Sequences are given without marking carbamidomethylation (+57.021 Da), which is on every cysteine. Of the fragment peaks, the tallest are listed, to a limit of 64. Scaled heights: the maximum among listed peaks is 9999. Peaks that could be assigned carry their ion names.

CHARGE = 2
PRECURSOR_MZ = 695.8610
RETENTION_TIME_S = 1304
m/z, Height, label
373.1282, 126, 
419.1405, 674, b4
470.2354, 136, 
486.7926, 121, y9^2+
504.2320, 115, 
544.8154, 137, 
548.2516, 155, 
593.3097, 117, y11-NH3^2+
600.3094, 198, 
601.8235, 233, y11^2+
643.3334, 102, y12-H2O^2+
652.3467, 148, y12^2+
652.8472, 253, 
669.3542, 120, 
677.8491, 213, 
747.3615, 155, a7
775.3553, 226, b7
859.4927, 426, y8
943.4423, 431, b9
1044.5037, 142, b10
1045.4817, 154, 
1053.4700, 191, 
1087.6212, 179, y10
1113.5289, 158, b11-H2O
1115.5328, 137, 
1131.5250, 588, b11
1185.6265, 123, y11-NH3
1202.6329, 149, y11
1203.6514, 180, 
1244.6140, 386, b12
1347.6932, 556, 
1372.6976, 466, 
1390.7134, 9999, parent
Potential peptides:
1. STDDISRPATSLK: 99%
Chemical formula: C57H99N17O23
Calculated mass: 1389.7100 Da
Bonds covered: 10 of 12
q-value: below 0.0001
Stretches of unproven order: S6-R7, P8-A9

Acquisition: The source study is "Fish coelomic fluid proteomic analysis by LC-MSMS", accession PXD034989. The protein sample was treated with trypsin for digestion. Recorded on timsTOF Pro.